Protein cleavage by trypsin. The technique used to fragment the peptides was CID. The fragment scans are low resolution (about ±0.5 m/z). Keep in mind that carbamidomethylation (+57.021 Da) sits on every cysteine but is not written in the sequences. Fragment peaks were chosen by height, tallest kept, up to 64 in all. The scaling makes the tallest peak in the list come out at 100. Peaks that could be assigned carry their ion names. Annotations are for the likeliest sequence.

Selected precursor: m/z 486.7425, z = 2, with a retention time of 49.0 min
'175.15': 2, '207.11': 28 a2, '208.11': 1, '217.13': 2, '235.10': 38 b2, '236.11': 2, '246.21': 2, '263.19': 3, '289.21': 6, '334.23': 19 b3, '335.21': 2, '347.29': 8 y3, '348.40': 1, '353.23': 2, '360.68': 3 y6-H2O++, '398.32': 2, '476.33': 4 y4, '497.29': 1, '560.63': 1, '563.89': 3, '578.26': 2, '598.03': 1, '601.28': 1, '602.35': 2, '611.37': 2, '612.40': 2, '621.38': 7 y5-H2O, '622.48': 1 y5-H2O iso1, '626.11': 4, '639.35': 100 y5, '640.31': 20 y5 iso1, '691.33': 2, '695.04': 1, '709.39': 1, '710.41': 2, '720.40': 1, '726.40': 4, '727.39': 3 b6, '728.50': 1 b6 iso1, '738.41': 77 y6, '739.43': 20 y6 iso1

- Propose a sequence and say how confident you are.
  AYVYETAR (99%)